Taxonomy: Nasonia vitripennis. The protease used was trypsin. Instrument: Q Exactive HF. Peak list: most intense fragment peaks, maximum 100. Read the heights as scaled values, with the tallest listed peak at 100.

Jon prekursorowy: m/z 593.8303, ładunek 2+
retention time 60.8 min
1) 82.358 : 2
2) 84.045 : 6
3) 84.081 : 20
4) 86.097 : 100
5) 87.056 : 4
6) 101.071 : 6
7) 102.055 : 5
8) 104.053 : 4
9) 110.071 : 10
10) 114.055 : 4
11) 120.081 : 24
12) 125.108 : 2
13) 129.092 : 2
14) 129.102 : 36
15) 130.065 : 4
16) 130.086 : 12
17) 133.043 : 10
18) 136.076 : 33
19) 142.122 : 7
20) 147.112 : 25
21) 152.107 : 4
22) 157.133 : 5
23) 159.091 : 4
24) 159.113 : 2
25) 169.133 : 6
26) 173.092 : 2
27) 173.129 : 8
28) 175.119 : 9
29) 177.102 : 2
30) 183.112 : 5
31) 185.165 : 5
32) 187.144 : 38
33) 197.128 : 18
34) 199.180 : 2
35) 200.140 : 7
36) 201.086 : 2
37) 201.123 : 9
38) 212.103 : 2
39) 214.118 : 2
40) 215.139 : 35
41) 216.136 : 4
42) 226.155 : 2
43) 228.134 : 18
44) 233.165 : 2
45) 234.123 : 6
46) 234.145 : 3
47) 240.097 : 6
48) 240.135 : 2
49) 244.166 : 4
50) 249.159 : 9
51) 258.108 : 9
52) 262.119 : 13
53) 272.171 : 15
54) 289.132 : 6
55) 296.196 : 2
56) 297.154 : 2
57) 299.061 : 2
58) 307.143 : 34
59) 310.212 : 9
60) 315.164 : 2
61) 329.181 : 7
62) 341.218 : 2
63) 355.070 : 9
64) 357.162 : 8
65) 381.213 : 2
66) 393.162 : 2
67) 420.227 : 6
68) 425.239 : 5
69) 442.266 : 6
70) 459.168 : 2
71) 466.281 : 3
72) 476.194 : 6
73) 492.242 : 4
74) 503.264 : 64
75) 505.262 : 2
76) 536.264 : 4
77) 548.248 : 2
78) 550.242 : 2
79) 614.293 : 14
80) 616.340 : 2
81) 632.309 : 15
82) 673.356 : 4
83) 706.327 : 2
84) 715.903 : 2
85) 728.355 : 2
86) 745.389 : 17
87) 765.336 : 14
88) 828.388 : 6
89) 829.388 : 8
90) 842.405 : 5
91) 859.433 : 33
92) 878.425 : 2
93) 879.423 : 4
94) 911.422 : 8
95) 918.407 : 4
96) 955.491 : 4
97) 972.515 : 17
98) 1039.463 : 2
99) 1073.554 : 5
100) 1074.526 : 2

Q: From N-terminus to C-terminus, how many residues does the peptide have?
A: The peptide is 10 residues long.

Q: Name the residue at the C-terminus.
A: Lysine (K).

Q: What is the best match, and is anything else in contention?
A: LTLNLEPVC[Carbamidomethyl]K - 0.99

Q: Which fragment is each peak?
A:
  84.045 imm. E-H2O
  84.081 imm. K-NH3
  86.097 imm. L/I
  87.056 imm. N
  102.055 imm. E
  129.102 y1-H2O
  130.086 y1-NH3
  133.043 imm. C(cam)
  147.112 y1
  187.144 a2
  197.128 b2-H2O
  200.140 int(LN-CO)
  215.139 b2
  228.134 int(LN)
  289.132 y2-H2O
  307.143 y2
  310.212 b3-H2O
  329.181 int(TLN)
  341.218 int(LNL)
  425.239 b4-NH3
  442.266 b4
  503.264 y4
  614.293 y5-H2O
  632.309 y5
  745.389 y6
  842.405 y7-NH3
  859.433 y7
  955.491 y8-NH3
  972.515 y8
  1073.554 y9

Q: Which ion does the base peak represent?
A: The peak at m/z 86.097 is assigned to imm. L/I, which represents the immonium ion of leucine or isoleucine.

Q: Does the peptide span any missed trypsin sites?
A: The peptide contains none.

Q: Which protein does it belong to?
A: Cysteine proteinase CG12163 (100123649, A0A7M7G8P9), residues 82 to 91.